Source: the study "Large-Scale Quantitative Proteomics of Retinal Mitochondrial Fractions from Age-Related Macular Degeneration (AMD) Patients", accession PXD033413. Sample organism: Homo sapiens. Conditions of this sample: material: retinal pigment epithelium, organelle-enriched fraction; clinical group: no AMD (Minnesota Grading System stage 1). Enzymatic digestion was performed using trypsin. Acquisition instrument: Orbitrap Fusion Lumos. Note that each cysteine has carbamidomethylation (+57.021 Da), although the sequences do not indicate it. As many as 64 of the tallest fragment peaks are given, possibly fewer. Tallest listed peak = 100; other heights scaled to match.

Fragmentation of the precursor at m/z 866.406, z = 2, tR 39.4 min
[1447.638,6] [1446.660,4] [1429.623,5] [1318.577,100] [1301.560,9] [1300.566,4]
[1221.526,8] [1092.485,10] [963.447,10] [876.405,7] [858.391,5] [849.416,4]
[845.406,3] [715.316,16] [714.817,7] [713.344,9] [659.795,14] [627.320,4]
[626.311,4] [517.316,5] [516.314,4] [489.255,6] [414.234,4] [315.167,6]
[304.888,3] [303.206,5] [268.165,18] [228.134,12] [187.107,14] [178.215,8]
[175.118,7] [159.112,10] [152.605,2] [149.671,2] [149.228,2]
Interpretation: VSVQPEESYSHWQR (very strong)
Mods: none; Molecular formula: C76H110N22O25; Explained intensity: 84%; Cleavages seen: 11 of 13; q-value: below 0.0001; Observed mass: 1730.797 Da
Interpreted peaks: 159.11 is a2 | 175.12 is y1 | 187.11 is b2 | 228.13 is int VQ | 268.17 is b3-H2O | 315.17 is int SVQ | 414.23 is b4 | 489.26 is y3 | 626.31 is y4 | 659.80 is y10^2 | 713.34 is y5 | 714.82 is y11-H2O^2 | 715.32 is b12^2 | 858.39 is y6-H2O | 876.41 is y6 | 963.45 is y7 | 1092.49 is y8 | 1221.53 is y9 | 1300.57 is y10-H2O | 1301.56 is y10-NH3 | 1318.58 is y10 | 1429.62 is b12